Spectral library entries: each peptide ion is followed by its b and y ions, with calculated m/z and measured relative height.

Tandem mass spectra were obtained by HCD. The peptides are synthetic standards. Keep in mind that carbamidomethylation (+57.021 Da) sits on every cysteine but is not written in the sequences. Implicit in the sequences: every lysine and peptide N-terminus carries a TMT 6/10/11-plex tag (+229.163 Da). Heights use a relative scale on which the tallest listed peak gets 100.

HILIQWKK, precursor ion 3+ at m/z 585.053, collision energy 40
-----
184.118 | 5% b1^2;
240.660 | 2% b2^2;
297.202 | 2% b3^2;
367.229 | 100% b1;
376.276 | 50% y1;
460.310 | 5% y3^2;
480.313 | 64% b2;
524.339 | 10% y4^2;
580.881 | 9% y5^2;
593.397 | 44% b3;
637.423 | 10% y6^2;
689.442 | 2% b7^2;
693.966 | 10% y7^2;
706.481 | 18% b4;
733.534 | 13% y2;
834.540 | 18% b5;
919.613 | 14% y3;
1020.619 | 3% b6;
1047.672 | 12% y4;
1160.756 | 7% y5;
1273.840 | 5% y6;
1386.924 | 3% y7
-----

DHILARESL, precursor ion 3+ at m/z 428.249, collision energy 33
-----
110.071 | 9% imm. H;
132.102 | 3% y1;
219.134 | 1% y2;
241.632 | 19% b2^2;
298.174 | 6% b3^2;
345.197 | 26% b1;
354.716 | 1% b4^2;
482.256 | 100% b2;
504.278 | 3% y4;
575.315 | 50% y5;
576.322 | 15% b8^2;
595.340 | 8% b3;
688.399 | 73% y6;
801.483 | 8% y7
-----

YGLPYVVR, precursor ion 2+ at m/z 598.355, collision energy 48
-----
175.119 | 56% y1;
274.187 | 7% y2;
373.256 | 4% y3;
393.234 | 24% b1;
450.255 | 80% b2;
563.339 | 100% b3;
633.372 | 8% y5;
660.392 | 6% b4;
746.456 | 2% y6;
803.477 | 4% y7;
823.455 | 8% b5;
1021.592 | 1% b7
-----

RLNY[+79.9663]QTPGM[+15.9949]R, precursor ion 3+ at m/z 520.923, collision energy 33
-----
175.119 | 93% y1;
193.639 | 38% b1^2;
238.618 | 26% y4^2;
307.203 | 50% b3^2;
428.718 | 50% b4^2;
476.229 | 100% y4;
492.747 | 75% b5^2;
499.355 | 15% b2;
543.271 | 96% b6^2;
577.276 | 28% y5;
620.308 | 61% b8^2;
693.826 | 29% b9^2
-----

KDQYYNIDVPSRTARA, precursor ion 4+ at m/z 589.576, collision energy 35
-----
294.218 | 1% b1^2;
351.731 | 25% b2^2;
379.717 | 4% y7^2;
415.760 | 5% b3^2;
418.241 | 1% y4;
429.251 | 100% y8^2;
497.292 | 6% b4^2;
578.824 | 6% b5^2;
635.845 | 9% b6^2;
692.387 | 1% b7^2;
749.901 | 28% b8^2;
827.421 | 2% y14^2
-----

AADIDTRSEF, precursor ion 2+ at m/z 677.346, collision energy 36
-----
166.086 | 7% y1;
301.207 | 11% b1;
372.244 | 4% b2;
486.769 | 4% b7^2;
487.271 | 39% b3;
538.262 | 2% y4;
594.807 | 7% b9^2;
600.355 | 11% b4;
639.310 | 100% y5;
715.382 | 82% b5;
754.337 | 2% y6;
816.430 | 6% b6;
867.421 | 20% y7;
982.448 | 3% y8;
1053.485 | 8% y9
-----

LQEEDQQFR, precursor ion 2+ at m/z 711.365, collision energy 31
-----
175.119 | 25% y1;
322.187 | 6% y2;
343.254 | 30% b1;
450.246 | 4% y3;
471.313 | 18% b2;
578.305 | 100% y4;
600.355 | 19% b3;
693.331 | 14% y5;
729.398 | 23% b4;
822.374 | 14% y6;
844.425 | 93% b5;
951.417 | 13% y7;
972.484 | 19% b6;
1079.475 | 31% y8;
1100.542 | 23% b7;
1247.611 | 15% b8
-----

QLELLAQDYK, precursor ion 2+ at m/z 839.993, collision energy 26
-----
358.229 | 42% b1;
376.276 | 21% y1;
471.313 | 23% b2;
539.339 | 100% y2;
600.355 | 42% b3;
654.366 | 16% y3;
713.440 | 36% b4;
782.425 | 24% y4;
826.524 | 47% b5;
853.462 | 45% y5;
897.561 | 23% b6;
966.546 | 25% y6;
1025.619 | 11% b7;
1079.630 | 23% y7;
1140.646 | 55% b8;
1208.672 | 18% y8;
1303.710 | 7% b9;
1321.756 | 23% y9
-----